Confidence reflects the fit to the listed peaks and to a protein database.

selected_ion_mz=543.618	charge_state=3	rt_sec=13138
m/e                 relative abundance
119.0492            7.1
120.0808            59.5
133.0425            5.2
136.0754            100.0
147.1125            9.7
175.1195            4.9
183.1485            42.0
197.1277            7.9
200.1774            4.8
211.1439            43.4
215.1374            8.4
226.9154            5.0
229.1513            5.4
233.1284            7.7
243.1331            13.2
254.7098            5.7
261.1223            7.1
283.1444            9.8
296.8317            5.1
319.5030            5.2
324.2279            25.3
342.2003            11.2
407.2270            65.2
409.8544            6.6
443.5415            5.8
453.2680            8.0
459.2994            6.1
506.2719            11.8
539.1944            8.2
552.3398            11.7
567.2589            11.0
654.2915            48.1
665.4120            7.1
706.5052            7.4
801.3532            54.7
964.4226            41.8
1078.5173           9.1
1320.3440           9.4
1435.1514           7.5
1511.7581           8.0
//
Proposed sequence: ELVPLLYFSC[+57.0215]PYK (0.99)
Share of listed intensity explained: 80% | Source protein: Protein virilizer homolog (VIRMA, Q69YN4) | Protein's organism: Homo sapiens | Stretches of unproven order: E1-L2, P4-L5, P11-Y12
Marked peaks:
ion	m/z
immonium F	120.0808
immonium C(cam)	133.0425
immonium Y	136.0754
y1	147.1125
int PL-CO	183.1485
int VP	197.1277
int PL	211.1439
a2	215.1374
int PY-CO	233.1284
b2	243.1331
int PY	261.1223
int PLL	324.2279
b3	342.2003
y3	407.2270
b5	552.3398
y4	567.2589
y5	654.2915
b6	665.4120
y6	801.3532
y7	964.4226

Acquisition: Sampled organism(s): Homo sapiens. The sample: strain: K562; treatment: none (nuclear proteome); extract: nuclear extract, FASP digest; method: label-free, SAX fractionation; fraction: SAX pH 6. The digesting enzyme was trypsin. Precursor fragmentation: HCD.